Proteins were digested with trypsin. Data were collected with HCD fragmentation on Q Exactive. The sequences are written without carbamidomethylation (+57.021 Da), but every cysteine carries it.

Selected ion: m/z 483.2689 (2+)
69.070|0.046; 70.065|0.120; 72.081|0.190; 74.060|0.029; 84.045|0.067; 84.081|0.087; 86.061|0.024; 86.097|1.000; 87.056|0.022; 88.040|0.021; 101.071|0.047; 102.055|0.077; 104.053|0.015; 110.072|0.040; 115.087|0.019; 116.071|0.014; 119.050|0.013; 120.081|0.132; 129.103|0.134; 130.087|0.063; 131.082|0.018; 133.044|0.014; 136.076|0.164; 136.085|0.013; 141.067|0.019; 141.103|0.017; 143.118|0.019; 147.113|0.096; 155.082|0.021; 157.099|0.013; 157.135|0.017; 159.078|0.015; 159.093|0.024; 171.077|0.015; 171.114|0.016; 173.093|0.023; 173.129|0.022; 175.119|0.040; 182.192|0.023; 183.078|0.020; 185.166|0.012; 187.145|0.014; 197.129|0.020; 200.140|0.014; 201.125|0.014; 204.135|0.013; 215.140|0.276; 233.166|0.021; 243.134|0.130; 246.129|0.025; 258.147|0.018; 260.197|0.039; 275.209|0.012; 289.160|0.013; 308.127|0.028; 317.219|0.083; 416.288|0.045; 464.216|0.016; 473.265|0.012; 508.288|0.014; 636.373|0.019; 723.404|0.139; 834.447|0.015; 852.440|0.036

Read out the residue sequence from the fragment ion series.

With a charge of 2+, the precursor at m/z 483.2689 amounts to 964.523 Da as a neutral molecule.

Reading the y ions from the C-terminus, with water plus a proton (19.018) as the start:
y1 147.113: +128.095 = K
y2 260.197: +113.084 = L/I
y3 317.219: +57.022 = G
y4 416.288: +99.069 = V
y6 636.373: +220.085 = a gap (could be G + Y, in either order)
y7 723.404: +87.031 = S
y8 852.440: +129.036 = E
Subtract the last y ion from the whole peptide (MH+): 113.09 = L/I

Partial sequence: LES<220.085>VGLK. L is written for L/I.

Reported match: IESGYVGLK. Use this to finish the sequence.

GY weighs 220.085, for the gap of 220.085.
Peptide mass: 964.523 Da (calculated).

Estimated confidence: 99%
Ion assignments: [(72.081, "imm(V)"), (84.045, "imm(E-H2O)"), (84.081, "imm(K-NH3)"), (86.097, "imm(L/I)"), (102.055, "imm(E)"), (129.103, "y1-H2O"), (130.087, "y1-NH3"), (136.076, "imm(Y)"), (143.118, "GL-CO internal"), (147.113, "y1"), (157.099, "VG internal"), (171.114, "GL internal"), (215.140, "a2"), (243.134, "b2"), (260.197, "y2"), (308.127, "SGY internal"), (317.219, "y3"), (416.288, "y4"), (636.373, "y6"), (723.404, "y7"), (852.440, "y8")]